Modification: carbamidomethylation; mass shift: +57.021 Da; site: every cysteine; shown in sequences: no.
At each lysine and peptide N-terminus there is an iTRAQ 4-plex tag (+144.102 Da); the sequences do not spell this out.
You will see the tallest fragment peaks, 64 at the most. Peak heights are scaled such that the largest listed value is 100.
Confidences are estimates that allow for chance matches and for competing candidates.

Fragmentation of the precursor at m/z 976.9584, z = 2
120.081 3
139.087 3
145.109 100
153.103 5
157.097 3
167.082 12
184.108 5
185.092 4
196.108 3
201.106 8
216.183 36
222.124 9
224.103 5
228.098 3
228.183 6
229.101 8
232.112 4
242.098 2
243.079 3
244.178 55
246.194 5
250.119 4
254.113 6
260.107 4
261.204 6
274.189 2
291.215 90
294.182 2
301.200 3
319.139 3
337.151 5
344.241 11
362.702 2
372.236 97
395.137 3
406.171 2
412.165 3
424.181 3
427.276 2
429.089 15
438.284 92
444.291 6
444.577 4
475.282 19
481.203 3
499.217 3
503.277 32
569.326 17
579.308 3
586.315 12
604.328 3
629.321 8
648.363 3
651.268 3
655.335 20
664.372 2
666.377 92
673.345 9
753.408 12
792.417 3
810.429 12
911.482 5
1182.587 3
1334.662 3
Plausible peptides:
* VQMTS(ph)PSSTGSPMFK (probable)
* VQMT(ph)SPSSTGSPMFK (outside chance)
The site of the modification is ambiguous.
PTMs: phosphorylation on S5
Elemental formula: C75[13C]6H134N19[15N]2O28PS2
Explained intensity: 82%
Bond coverage: 12 of 14
Source protein: Nuclear pore complex protein Nup153 (NUP153, P49790)
Organism: Homo sapiens
Measured neutral mass: 1951.902 Da
Peak annotations (first sequence): 291.22 -> y1 +K, 438.28 -> y2 +F, 569.33 -> y3 +M, 666.38 -> y4 +P, 753.41 -> y5 +S, 810.43 -> y6 +G, 911.48 -> y7 +T, 1182.59 -> y10 +PSS, 244.18 -> b1 +V, 372.24 -> b2 +Q, 503.28 -> b3 +M, 604.33 -> b4 +T, 274.19 -> y1-NH3, 648.36 -> y4-H2O, 792.42 -> y6-H2O, 586.32 -> b4-H2O, 673.35 -> b5-H3PO4, 216.18 -> a1, 344.24 -> a2, 475.28 -> a3, 157.10 -> int PS-CO, 167.08 -> int PS-H2O, 185.09 -> int PS, 201.11 -> int PM-CO, 229.10 -> int PM, 232.11 -> int QM-CO, 260.11 -> int QM, 120.08 -> immonium F, 145.11 -> whole tag

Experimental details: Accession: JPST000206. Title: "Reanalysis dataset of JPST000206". In terms of species, the sample is from Homo sapiens. Conditions of this sample: strain: HCT116; material: cells; extract: IMAC phosphopeptide enrichment; itraq mix: metastatic clone (116, 117) and non-metastatic parent clone (114, 115). Enzymatic digestion was performed using trypsin. Mass spectrometer used: LTQ Orbitrap Velos.